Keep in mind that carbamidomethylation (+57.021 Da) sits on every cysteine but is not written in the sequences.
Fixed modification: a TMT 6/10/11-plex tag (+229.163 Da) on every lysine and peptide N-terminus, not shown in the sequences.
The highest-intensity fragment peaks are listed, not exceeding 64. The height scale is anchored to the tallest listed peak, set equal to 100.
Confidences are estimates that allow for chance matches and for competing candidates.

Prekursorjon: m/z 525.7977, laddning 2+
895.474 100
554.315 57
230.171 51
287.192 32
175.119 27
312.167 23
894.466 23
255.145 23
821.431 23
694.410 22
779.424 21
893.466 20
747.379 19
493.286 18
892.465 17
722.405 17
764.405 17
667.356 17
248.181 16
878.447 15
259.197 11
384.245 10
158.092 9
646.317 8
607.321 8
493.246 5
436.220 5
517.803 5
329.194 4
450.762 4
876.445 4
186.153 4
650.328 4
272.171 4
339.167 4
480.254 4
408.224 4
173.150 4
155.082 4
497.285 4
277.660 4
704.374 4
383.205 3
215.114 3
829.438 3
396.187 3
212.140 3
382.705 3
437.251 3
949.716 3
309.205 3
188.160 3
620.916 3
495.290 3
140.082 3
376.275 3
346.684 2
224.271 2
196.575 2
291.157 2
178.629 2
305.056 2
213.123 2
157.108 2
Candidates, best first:
- GPPGPSGPR, fairly confident
Explained intensity: 45%
Bond coverage: 5 of 8
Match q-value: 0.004
Assigned peaks: 175.12 (y1), 272.17 (y2), 329.19 (y3), 667.36 (y7), 764.41 (y8), 382.71 (y8++), 287.19 (b1), 384.25 (b2), 722.41 (b6), 779.42 (b7), 157.11 (y1-H2O), 158.09 (y1-NH3), 255.15 (y2-NH3), 312.17 (y3-NH3), 650.33 (y7-NH3), 747.38 (y8-NH3), 259.20 (a1), 694.41 (a6), 339.17 (int. PGPS), 396.19 (int. PGPSG), 436.22 (int. PPGPS), 230.17 (whole tag)

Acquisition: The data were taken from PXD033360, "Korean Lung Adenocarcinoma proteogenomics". Organism(s): Homo sapiens. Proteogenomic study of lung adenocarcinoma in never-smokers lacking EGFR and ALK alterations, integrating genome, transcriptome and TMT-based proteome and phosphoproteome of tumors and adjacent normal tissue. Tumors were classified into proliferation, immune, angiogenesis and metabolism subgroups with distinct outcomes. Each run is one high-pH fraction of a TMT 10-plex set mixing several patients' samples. Cleaved with trypsin. Instrument: Q Exactive; fragmentation: HCD.